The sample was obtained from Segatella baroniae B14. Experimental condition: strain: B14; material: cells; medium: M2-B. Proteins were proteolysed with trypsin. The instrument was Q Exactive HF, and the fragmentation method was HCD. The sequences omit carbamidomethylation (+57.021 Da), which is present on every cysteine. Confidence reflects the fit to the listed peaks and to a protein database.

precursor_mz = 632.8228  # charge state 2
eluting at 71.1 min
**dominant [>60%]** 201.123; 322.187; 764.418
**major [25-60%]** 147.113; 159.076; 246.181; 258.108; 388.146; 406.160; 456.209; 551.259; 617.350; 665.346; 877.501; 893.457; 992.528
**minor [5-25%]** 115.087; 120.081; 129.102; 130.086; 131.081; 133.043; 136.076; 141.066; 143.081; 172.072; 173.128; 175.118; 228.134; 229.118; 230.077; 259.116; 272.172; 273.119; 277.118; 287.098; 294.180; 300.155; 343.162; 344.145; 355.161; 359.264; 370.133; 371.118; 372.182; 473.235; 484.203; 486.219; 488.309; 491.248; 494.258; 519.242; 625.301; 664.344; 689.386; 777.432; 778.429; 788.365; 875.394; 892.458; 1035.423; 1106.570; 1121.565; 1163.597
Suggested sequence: TGNDLFEEIVK
Chance of being right: 0.99
Could also be: nothing close
Chemical formula: C56H89N13O20
Intensity explained: 59%
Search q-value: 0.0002
Fragment ions:
mz,ion
147.113,y1
246.181,y2
359.264,y3
488.309,y4
617.350,y5
764.418,y6
877.501,y7
992.528,y8
1106.570,y9
1163.597,y10
159.076,b2
273.119,b3
388.146,b4
129.102,y1-H2O
130.086,y1-NH3
141.066,b2-H2O
370.133,b4-H2O
371.118,b4-NH3
484.203,b5-NH3
131.081,a2
172.072,int. GN
201.123,int. DL-CO
229.118,int. DL
230.077,int. ND
277.118,int. FE
287.098,int. GND
343.162,int. NDL
406.160,int. FEE
519.242,int. LFEE
120.081,imm F